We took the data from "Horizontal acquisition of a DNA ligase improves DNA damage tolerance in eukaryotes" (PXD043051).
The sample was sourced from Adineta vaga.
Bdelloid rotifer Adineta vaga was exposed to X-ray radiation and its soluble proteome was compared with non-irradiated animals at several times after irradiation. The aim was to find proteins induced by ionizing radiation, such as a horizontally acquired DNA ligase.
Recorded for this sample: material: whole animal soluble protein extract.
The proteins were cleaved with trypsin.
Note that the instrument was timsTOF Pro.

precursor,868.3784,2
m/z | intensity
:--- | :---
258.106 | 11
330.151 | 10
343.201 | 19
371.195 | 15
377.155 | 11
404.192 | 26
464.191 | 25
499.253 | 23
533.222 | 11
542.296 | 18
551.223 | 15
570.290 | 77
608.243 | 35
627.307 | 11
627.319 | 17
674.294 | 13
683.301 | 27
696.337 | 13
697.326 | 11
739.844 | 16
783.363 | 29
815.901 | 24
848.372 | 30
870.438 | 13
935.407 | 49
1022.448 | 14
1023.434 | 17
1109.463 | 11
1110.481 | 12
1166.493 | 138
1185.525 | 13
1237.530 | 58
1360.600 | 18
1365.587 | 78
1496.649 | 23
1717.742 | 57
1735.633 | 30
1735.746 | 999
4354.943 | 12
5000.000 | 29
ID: [Gln->pyro-Glu]-QQHSSGPGGSFGYSSGGR
Conf.: 90%
Mods: cyclisation to pyroglutamate on the N-terminus
Theoretical neutral mass: 1734.7346 Da
Precursor error: +4.4 ppm
Share of listed intensity explained: 56%
Bond coverage: 7 of 17
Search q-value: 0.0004
Neutral mass: 1734.742 Da
Order not shown by the fragments: Q1-Q2, P7-F11, Y13-R18
Ions assigned:
377.155 b3
464.191 b4
551.223 b5
608.243 b6
683.301 y7
1110.481 b12
1185.525 y13
1496.649 y16
1735.746 precursor